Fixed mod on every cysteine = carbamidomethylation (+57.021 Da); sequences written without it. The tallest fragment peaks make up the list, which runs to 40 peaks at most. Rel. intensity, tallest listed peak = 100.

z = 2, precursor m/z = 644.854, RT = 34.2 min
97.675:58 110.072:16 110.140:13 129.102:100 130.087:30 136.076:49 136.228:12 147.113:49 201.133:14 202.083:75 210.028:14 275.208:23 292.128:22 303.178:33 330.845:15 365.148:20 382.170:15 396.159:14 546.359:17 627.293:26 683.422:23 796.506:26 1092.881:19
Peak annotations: 147.11 [y1], 275.21 [y2], 546.36 [y5], 683.42 [y6], 796.51 [y7], 202.08 [b2], 365.15 [b3], 129.10 [y1-H2O], 130.09 [y1-NH3], 292.13 [YQ internal], 110.07 [imm(H)], 136.08 [imm(Y)]
Possible identities:
* SNYQLHSALKK, 0.99
Backbone bonds with an ion: 7 of 10 | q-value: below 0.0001 | Residues whose order the peaks leave open: S1-N2, S7-L9

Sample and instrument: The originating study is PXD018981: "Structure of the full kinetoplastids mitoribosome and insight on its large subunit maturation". Species in the dataset: Leishmania tarentolae and Trypanosoma cruzi cruzi. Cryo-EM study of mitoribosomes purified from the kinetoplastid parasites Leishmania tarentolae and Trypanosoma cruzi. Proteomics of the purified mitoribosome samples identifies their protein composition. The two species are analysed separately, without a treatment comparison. Digestion protease: trypsin. Fragmentation by HCD; spectra measured on Q Exactive.